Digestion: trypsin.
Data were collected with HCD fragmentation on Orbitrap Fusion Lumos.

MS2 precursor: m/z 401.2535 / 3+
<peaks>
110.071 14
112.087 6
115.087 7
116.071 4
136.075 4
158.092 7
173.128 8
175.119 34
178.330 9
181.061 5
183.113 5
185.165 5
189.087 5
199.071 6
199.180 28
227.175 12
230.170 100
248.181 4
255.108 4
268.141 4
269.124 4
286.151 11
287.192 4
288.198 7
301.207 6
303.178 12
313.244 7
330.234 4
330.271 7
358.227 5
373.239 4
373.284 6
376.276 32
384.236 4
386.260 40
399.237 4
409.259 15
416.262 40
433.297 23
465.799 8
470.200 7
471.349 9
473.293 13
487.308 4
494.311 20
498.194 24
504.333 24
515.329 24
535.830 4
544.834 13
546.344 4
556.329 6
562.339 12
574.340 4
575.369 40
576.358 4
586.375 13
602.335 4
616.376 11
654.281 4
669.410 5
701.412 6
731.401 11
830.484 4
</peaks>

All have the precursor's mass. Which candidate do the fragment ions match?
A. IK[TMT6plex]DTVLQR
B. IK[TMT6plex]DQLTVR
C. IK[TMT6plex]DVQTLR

Answer: A
Matched b and y ions per candidate: 9 for A, 6 for B and 7 for C.

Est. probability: 0.99
Annotation: tag ion (230.170); y3 (416.262); y1 (175.119); y4 (515.329); y7²⁺ (544.834); b3 (586.375); b2-H2O²⁺ (227.175); y2 (303.178); y2-NH3 (286.151); y5 (616.376); y6 (731.401); b2 (471.349); y1-NH3 (158.092); imm R-NH3 (112.087); int. K[TMT6plex]DT-H2O (556.329); b4-H2O (669.410); int. K[TMT6plex]DT (574.340); y3-NH3 (399.237); y7-H2O²⁺ (535.830)